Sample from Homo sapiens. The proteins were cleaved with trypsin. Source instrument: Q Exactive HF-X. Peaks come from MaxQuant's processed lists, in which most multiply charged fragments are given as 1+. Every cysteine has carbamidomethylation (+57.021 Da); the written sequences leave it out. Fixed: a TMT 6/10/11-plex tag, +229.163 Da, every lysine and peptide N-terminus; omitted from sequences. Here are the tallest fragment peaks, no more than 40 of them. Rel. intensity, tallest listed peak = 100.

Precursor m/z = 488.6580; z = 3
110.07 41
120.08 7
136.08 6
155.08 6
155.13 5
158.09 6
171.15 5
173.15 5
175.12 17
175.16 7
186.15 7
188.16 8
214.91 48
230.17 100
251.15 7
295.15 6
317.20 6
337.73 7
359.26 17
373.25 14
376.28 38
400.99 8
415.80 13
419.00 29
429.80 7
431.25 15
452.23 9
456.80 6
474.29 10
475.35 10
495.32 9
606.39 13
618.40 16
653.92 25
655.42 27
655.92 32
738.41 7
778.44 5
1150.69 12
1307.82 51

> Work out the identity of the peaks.
y1 +K 376.28 | y2 +V 475.35 | y3 +M 606.39 | b2 2+ +KS 337.73 | b3 2+ +A 373.25 | b4 2+ +I 429.80 | b5 2+ +M 495.32 | intact tag 230.17

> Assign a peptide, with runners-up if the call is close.
KSAIMVK [0.98]

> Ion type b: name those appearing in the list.
b2, b3, b4 and b5.

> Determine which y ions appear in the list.
y1, y2 and y3.

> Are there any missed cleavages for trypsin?
n = 1; after K1.

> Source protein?
Peroxisomal acyl-coenzyme A oxidase 1 (ACOX1, Q15067), residues 66 to 72.